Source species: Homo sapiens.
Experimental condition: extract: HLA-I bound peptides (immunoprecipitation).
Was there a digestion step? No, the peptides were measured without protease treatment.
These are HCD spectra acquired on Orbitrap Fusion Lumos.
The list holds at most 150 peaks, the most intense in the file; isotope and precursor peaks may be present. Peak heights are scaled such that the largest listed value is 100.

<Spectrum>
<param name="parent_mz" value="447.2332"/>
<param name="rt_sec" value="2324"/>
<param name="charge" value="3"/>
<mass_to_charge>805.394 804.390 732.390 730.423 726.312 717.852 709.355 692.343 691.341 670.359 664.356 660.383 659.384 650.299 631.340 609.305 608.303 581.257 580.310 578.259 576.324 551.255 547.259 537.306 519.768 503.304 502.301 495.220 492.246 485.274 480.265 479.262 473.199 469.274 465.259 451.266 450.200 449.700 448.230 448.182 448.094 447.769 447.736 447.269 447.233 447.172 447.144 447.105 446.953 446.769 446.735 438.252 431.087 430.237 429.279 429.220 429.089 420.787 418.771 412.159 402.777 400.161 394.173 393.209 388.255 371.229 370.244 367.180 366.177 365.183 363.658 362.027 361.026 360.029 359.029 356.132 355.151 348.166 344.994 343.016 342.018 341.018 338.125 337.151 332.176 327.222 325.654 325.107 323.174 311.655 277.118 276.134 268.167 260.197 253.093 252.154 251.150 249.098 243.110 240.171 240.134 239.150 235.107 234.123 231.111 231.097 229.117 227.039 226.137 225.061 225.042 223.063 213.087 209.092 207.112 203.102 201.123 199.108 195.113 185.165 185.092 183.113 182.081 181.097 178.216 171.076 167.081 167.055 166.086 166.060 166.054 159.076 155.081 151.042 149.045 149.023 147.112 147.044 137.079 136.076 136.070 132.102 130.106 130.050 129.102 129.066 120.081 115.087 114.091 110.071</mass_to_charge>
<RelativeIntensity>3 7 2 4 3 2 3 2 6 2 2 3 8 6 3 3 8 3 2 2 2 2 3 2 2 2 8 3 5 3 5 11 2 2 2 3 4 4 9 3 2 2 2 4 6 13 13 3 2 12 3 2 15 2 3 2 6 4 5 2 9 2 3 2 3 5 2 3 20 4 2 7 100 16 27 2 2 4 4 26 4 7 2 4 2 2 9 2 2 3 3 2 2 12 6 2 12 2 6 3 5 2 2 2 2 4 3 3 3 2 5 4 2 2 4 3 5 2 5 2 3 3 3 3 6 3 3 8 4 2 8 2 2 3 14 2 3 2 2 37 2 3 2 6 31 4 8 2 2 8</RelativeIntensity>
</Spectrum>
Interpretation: LHDIETENQKL
Assignment confidence: very strong, 99%
Molecular formula: C57H94N16O21; Bonds covered: 9 of 10; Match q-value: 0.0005; Protein match: Homeobox protein cut-like 1 (CUX1, P39880)
Marked peaks:
imm H: 110.071
y1-18: 114.091
y1: 132.102
b4^2+: 240.134
b2: 251.150
b2 isotope: 252.154
y2: 260.197
b3-18: 348.166
b3: 366.177
b3 isotope: 367.180
y3-18: 370.244
y3-17: 371.229
y3: 388.255
prec^3+: 447.233
a4: 451.266
b4: 479.262
b4 isotope: 480.265
y4-17: 485.274
y4: 502.301
y4 isotope: 503.304
a5: 580.310
b5: 608.303
b5 isotope: 609.305
y5: 631.340
b6-18: 691.341
b6-18 isotope: 692.343
b6: 709.355
y6: 732.390